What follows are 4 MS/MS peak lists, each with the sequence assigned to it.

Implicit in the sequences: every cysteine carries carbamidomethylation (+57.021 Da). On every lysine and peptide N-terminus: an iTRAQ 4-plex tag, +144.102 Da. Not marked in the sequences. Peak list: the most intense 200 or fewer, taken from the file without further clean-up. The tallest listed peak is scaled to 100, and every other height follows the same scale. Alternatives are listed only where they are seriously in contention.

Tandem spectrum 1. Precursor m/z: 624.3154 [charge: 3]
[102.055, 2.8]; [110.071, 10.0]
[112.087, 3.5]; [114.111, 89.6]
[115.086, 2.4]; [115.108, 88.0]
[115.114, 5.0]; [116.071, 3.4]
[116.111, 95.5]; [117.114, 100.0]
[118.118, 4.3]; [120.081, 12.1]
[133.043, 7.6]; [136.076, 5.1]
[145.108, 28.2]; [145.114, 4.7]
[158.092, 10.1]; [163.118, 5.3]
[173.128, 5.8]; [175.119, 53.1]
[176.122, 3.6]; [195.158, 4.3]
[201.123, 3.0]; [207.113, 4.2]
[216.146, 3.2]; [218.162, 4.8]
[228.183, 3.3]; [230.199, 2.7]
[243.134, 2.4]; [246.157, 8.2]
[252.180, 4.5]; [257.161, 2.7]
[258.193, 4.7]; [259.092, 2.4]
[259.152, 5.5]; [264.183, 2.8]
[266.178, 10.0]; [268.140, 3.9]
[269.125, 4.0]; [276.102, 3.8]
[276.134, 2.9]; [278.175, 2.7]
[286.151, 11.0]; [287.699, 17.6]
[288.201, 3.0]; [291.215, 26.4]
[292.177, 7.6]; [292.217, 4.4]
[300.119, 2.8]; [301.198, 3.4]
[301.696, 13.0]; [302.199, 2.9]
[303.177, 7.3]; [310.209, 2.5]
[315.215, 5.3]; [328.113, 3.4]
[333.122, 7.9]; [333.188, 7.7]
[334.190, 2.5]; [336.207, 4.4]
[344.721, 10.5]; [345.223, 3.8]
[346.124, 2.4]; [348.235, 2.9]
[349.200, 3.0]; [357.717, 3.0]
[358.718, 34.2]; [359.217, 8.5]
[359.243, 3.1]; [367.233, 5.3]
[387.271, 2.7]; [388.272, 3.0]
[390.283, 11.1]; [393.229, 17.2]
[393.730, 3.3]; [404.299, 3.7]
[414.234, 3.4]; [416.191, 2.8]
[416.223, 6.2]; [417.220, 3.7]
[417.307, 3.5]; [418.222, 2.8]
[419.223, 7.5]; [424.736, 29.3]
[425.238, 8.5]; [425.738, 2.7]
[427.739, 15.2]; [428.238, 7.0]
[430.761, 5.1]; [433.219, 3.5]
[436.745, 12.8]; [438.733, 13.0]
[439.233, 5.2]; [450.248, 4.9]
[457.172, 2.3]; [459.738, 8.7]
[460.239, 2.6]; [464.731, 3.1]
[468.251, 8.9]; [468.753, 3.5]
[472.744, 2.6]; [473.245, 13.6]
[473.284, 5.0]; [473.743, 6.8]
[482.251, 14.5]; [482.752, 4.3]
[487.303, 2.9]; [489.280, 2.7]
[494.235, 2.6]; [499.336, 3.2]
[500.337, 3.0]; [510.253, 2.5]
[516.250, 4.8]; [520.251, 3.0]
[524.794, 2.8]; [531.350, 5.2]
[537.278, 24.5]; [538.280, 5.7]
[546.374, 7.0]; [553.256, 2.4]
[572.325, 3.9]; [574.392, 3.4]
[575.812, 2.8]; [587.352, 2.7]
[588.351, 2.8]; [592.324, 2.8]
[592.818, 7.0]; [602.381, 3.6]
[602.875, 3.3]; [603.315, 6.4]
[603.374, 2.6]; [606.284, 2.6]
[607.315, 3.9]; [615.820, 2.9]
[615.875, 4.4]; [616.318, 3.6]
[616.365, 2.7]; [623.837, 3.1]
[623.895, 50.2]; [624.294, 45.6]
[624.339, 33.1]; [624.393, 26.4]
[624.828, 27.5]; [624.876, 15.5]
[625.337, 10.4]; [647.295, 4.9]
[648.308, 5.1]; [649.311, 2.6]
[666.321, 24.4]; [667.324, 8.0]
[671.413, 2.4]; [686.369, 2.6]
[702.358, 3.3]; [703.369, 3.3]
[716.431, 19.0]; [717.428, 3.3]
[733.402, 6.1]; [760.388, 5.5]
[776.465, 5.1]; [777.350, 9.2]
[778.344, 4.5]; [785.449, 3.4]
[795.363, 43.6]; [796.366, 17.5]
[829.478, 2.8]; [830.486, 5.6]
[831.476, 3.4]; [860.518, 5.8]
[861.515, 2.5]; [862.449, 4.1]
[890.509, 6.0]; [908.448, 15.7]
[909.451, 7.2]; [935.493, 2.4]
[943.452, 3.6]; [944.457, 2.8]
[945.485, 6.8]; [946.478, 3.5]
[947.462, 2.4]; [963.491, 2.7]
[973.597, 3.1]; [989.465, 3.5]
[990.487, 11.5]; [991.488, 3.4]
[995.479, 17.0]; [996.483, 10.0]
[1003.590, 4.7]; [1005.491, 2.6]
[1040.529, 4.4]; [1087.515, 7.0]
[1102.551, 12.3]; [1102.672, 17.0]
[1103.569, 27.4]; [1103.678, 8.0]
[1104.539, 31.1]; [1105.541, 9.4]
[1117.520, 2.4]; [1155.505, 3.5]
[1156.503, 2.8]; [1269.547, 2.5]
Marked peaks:
* 175.119 = y1 +R
* 303.177 = y2 +Q
* 450.248 = y3 +F
* 537.278 = y4 +S
* 666.321 = y5 +E
* 795.363 = y6 +E
* 908.448 = y7 +I
* 995.479 = y8 +S
* 1155.505 = y9 +C
* 1269.547 = y10 +N
* 417.307 = b1 +K
* 531.350 = b2 +N
* 266.178 = b2^2+
* 602.381 = b3 +A
* 301.696 = b3^2+
* 716.431 = b4 +N
* 358.718 = b4^2+
* 438.733 = b5^2+ +C
* 963.491 = b6 +S
* 482.251 = b6^2+
* 603.315 = b8^2+ +IE
* 158.092 = y1-NH3
* 286.151 = y2-NH3
* 433.219 = y3-NH3
* 520.251 = y4-NH3
* 648.308 = y5-H2O
* 777.350 = y6-H2O
* 945.485 = b6-H2O
* 473.245 = b6-H2O^2+
* 574.392 = a3
* 935.493 = a6
* 173.128 = int. SI-CO
* 201.123 = int. SI
* 243.134 = int. IE
* 259.092 = int. EE
* 276.134 = int. FQ
* 328.113 = int. EES-H2O
* 346.124 = int. EES
* 102.055 = immonium E
* 112.087 = immonium R-NH3
* 120.081 = immonium F
* 133.043 = immonium C(cam)
* 145.108 = whole tag
* 114.111 = reporter ion
* 115.108 = reporter ion
* 115.114 = reporter ion
* 116.111 = reporter ion
* 117.114 = reporter ion
* 118.118 = reporter ion isotope
* 176.122 = y1 isotope
* 302.199 = b3^2+ isotope
* 359.217 = b4^2+ isotope
* 439.233 = b5^2+ isotope
* 473.743 = b6-H2O^2+ isotope
* 482.752 = b6^2+ isotope
* 538.280 = y4 isotope
* 649.311 = y5-H2O isotope
* 667.324 = y5 isotope
* 717.428 = b4 isotope
* 796.366 = y6 isotope
* 909.451 = y7 isotope
* 996.483 = y8 isotope
* 1156.503 = y9 isotope
Sequences that fit:
1. KNANCSIEESFQR (0.99)
PTMs: only the fixed ones
Chemical formula: C72[13C]6H127N23[15N]2O26S
Protein match: Hydroxymethylglutaryl-CoA lyase, mitochondrial (Hmgcl, P38060)

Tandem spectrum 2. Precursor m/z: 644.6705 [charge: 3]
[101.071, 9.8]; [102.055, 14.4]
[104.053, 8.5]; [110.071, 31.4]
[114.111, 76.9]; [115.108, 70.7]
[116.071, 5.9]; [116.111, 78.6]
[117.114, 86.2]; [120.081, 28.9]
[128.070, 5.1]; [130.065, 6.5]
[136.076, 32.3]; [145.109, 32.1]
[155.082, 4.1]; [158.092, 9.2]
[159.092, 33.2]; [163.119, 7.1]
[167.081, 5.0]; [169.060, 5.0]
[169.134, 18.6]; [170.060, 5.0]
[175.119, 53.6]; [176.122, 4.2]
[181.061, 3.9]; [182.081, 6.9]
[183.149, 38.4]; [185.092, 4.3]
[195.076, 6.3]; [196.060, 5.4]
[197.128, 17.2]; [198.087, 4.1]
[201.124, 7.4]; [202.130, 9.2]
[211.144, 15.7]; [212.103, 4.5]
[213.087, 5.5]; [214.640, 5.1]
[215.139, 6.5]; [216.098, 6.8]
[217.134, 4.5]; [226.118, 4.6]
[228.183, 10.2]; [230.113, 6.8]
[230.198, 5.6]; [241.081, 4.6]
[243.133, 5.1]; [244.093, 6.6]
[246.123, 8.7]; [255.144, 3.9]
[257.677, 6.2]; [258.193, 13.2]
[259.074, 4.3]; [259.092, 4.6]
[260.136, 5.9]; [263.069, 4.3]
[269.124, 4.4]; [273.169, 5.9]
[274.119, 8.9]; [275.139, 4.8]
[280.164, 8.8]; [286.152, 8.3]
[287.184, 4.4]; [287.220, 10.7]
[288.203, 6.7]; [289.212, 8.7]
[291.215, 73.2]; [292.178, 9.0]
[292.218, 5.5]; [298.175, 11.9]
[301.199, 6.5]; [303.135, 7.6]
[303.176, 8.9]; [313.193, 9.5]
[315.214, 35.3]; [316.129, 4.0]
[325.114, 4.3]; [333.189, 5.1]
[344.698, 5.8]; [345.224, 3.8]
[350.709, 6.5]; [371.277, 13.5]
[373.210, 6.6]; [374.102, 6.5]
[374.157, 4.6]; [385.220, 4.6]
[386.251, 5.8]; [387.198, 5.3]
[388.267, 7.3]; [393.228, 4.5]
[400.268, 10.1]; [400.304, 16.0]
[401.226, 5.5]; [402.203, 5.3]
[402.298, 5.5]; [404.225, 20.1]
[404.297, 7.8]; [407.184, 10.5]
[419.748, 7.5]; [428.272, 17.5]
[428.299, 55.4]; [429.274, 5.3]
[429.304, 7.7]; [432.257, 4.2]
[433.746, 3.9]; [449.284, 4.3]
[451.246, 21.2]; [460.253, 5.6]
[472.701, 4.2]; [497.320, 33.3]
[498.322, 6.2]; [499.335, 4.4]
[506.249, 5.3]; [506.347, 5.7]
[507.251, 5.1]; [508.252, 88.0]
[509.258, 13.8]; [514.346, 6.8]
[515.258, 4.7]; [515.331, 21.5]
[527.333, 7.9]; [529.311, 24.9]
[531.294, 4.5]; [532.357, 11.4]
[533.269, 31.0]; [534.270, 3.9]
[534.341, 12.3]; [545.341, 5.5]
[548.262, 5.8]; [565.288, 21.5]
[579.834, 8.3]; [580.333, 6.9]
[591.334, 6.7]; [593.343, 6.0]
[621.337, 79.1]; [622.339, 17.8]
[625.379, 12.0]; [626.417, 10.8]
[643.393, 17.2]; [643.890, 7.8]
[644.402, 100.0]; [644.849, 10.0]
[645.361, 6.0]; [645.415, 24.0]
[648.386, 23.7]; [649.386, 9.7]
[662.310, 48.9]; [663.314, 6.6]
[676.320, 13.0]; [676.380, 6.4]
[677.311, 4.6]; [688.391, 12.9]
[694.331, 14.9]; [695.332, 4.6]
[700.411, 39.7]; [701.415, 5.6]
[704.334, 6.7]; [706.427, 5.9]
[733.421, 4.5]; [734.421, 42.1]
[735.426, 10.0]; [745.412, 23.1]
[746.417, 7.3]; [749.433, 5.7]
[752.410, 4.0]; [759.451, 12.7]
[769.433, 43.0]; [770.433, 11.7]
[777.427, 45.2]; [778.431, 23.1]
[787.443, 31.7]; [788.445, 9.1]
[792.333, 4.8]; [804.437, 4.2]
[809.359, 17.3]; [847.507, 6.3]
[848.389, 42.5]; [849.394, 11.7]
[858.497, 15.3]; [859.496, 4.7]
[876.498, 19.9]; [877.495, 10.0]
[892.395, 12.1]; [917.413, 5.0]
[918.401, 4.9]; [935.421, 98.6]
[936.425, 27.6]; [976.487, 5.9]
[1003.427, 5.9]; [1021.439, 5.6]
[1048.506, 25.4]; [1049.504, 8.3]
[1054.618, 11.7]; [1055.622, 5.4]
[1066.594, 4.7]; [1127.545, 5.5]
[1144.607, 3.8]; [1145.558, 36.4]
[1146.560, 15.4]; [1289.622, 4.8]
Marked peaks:
* 175.119 = y1 +R
* 303.176 = y2 +Q
* 404.225 = y3 +T
* 533.269 = y4 +E
* 662.310 = y5 +E
* 848.389 = y6 +W
* 935.421 = y7 +S
* 1048.506 = y8 +L
* 1145.558 = y9 +P
* 1289.622 = y11 +GS
* 202.130 = b1 +G
* 315.214 = b2 +L
* 428.299 = b3 +L
* 515.331 = b4 +S
* 700.411 = b6 +QG
* 787.443 = b7 +S
* 158.092 = y1-NH3
* 286.152 = y2-NH3
* 387.198 = y3-NH3
* 515.258 = y4-H2O
* 917.413 = y7-H2O
* 918.401 = y7-NH3
* 1127.545 = y9-H2O
* 497.320 = b4-H2O
* 625.379 = b5-H2O
* 769.433 = b7-H2O
* 1066.594 = b10-H2O
* 287.220 = a2
* 400.304 = a3
* 759.451 = a7
* 280.164 = int. SPL-H2O
* 298.175 = int. SPL
* 101.071 = immonium Q
* 102.055 = immonium E
* 159.092 = immonium W
* 145.109 = whole tag
* 114.111 = reporter ion
* 115.108 = reporter ion
* 116.111 = reporter ion
* 117.114 = reporter ion
* 176.122 = y1 isotope
* 429.304 = b3 isotope
* 498.322 = b4-H2O isotope
* 534.270 = y4 isotope
* 663.314 = y5 isotope
* 701.415 = b6 isotope
* 770.433 = b7-H2O isotope
* 788.445 = b7 isotope
* 849.394 = y6 isotope
* 936.425 = y7 isotope
* 1049.504 = y8 isotope
* 1146.560 = y9 isotope
Sequences that fit:
1. GLLSQGSPLSWEETQR (0.99)
PTMs: only the fixed ones
Chemical formula: C81[13C]3H134N23[15N]O28

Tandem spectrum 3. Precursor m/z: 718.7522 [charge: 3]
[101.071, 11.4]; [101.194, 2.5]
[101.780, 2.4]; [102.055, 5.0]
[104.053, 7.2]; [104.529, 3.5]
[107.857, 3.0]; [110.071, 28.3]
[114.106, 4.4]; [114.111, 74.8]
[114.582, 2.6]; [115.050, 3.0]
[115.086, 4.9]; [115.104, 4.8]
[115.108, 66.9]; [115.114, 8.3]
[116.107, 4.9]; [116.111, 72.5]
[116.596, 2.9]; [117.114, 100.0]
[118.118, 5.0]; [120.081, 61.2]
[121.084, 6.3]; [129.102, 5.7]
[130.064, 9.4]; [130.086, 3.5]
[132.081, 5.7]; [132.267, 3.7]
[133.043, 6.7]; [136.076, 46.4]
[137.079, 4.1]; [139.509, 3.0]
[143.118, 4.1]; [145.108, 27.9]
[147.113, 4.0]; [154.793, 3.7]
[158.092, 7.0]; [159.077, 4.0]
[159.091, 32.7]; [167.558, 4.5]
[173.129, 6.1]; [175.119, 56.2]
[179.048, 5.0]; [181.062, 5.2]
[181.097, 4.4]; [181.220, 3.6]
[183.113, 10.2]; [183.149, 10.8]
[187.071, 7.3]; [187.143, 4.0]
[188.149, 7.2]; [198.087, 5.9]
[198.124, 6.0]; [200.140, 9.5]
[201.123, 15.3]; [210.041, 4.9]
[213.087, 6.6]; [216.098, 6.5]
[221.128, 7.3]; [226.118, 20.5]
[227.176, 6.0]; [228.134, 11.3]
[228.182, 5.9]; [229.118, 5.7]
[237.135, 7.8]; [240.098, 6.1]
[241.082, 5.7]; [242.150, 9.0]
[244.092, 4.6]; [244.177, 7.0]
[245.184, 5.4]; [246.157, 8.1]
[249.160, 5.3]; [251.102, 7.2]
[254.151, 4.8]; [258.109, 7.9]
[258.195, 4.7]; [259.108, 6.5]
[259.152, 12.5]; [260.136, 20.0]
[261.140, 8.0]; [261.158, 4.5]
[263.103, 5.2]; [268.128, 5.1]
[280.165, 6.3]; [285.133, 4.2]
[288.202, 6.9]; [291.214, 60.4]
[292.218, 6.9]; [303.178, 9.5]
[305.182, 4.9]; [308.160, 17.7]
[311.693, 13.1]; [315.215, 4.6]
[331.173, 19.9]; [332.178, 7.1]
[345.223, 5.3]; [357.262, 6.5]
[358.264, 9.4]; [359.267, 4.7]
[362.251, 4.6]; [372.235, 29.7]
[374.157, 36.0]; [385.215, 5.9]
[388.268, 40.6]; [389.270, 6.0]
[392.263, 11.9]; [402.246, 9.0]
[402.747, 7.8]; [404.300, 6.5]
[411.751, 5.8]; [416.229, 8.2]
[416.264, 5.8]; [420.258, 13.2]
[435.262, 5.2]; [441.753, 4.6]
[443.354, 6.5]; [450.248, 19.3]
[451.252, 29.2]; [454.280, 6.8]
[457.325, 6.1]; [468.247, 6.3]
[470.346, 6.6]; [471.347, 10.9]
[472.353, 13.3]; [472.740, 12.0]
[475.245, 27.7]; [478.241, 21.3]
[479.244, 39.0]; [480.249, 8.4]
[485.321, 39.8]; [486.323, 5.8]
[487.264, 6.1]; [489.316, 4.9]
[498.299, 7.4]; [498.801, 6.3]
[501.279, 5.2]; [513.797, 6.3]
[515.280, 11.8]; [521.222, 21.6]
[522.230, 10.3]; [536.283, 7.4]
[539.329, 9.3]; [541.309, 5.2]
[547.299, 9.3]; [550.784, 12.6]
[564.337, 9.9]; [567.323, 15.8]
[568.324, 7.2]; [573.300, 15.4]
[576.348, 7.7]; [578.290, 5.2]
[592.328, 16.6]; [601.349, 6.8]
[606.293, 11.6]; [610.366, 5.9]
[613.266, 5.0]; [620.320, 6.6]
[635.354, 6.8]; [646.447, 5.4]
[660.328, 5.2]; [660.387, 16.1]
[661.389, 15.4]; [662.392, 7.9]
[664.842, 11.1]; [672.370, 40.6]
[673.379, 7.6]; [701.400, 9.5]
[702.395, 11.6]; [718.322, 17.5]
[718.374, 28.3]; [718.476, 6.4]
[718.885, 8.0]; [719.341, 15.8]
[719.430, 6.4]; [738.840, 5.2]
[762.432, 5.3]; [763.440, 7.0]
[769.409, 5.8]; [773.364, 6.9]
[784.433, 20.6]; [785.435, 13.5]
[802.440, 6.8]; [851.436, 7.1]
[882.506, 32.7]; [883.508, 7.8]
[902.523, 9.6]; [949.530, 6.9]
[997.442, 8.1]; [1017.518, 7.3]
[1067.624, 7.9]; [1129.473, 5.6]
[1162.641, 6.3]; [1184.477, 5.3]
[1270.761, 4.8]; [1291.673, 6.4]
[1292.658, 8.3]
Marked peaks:
* 291.214 = y1 +K
* 388.268 = y2 +P
* 489.316 = y3 +T
* 576.348 = y4 +S
* 762.432 = y5 +W
* 331.173 = b2 +EG
* 573.300 = b4 +LE
* 672.370 = b5 +V
* 882.506 = b7 +PL
* 280.165 = y4-NH3^2+
* 246.157 = a1
* 303.178 = a2
* 416.264 = a3
* 101.071 = immonium Q
* 102.055 = immonium E
* 159.091 = immonium W
* 145.108 = whole tag
* 114.106 = reporter ion
* 114.111 = reporter ion
* 115.104 = reporter ion
* 115.108 = reporter ion
* 115.114 = reporter ion
* 116.107 = reporter ion
* 116.111 = reporter ion
* 117.114 = reporter ion
* 118.118 = reporter ion isotope
* 292.218 = y1 isotope
* 332.178 = b2 isotope
* 389.270 = y2 isotope
* 673.379 = b5 isotope
* 883.508 = b7 isotope
Sequences that fit:
1. EGLEVPLIAVVQWSTPK (0.90)
PTMs: only the fixed ones
Chemical formula: C95[13C]6H164N22[15N]2O27
Protein match: Trafficking protein particle complex subunit 14 (Trappc14, Q3UTZ3)

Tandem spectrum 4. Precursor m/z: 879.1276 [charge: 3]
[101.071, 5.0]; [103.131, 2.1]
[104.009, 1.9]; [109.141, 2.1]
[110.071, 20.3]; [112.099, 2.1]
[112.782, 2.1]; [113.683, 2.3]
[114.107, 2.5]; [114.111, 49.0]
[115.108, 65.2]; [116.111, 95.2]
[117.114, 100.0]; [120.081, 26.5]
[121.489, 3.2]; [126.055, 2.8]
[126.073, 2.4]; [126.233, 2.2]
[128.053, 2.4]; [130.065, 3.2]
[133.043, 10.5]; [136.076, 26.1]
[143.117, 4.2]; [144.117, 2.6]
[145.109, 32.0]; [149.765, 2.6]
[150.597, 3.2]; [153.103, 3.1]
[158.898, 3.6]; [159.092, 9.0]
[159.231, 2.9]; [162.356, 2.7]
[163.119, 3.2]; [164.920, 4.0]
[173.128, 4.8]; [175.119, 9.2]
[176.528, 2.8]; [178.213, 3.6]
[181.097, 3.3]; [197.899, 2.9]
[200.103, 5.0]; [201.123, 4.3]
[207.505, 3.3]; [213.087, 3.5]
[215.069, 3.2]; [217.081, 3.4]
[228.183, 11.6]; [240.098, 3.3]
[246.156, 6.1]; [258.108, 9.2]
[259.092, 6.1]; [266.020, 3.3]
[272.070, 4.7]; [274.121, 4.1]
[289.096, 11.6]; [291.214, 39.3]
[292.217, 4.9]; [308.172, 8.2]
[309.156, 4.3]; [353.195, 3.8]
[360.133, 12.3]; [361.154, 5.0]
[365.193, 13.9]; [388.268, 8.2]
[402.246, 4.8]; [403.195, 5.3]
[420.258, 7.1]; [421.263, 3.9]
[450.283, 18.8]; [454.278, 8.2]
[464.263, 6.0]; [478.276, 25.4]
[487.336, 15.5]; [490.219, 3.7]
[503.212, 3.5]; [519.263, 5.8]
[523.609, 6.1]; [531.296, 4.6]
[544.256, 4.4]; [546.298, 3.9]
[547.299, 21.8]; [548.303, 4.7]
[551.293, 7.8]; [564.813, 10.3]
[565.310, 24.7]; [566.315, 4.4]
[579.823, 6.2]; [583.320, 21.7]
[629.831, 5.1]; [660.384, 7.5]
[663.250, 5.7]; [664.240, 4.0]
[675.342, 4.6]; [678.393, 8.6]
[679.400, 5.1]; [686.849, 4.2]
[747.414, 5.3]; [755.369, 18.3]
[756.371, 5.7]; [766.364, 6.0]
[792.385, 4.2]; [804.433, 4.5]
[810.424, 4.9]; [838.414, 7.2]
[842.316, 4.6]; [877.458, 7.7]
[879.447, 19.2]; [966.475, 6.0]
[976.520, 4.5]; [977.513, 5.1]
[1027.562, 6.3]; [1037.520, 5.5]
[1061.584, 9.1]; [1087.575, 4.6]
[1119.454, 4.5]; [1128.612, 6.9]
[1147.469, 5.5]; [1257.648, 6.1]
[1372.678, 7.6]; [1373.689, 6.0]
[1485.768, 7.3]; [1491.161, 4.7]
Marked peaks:
* 291.214 = y1 +K
* 420.258 = y2 +E
* 583.320 = y3 +Y
* 755.369 = y5 +GD
* 1027.562 = y6 +K
* 1128.612 = y7 +T
* 564.813 = y7^2+
* 1257.648 = y8 +E
* 1372.678 = y9 +D
* 686.849 = y9^2+
* 1485.768 = y10 +L
* 308.172 = b1 +Y
* 365.193 = b2 +G
* 478.276 = b3 +I
* 565.310 = b4 +S
* 678.393 = b5 +L
* 838.414 = b6 +C
* 966.475 = b7 +Q
* 1037.520 = b8 +A
* 402.246 = y2-H2O
* 547.299 = b4-H2O
* 660.384 = b5-H2O
* 450.283 = a3
* 810.424 = a6
* 173.128 = int. IS-CO
* 200.103 = int. QA
* 201.123 = int. IS
* 274.121 = int. LC
* 289.096 = int. CQ
* 360.133 = int. CQA
* 361.154 = int. SLC
* 546.298 = int. TKGD
* 101.071 = immonium Q
* 133.043 = immonium C(cam)
* 136.076 = immonium Y
* 145.109 = whole tag
* 114.107 = reporter ion
* 114.111 = reporter ion
* 115.108 = reporter ion
* 116.111 = reporter ion
* 117.114 = reporter ion
* 292.217 = y1 isotope
* 421.263 = y2 isotope
* 548.303 = b4-H2O isotope
* 566.315 = b4 isotope
* 679.400 = b5 isotope
* 756.371 = y5 isotope
* 1373.689 = y9 isotope
Sequences that fit:
1. YGISLCQAILDETKGDYEK (0.99)
PTMs: only the fixed ones
Chemical formula: C108[13C]9H187N26[15N]3O37S
Protein match: Annexin A1 (Anxa1, P10107)

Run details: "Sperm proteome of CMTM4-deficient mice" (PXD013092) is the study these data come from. In terms of species, the sample is from Mus musculus. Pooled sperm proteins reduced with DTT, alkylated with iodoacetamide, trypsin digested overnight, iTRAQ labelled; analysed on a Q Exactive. Sample details: material: sperm; itraq mix: Cmtm4 knockout and wild type. Proteolytic enzyme: trypsin. MS used: Q Exactive.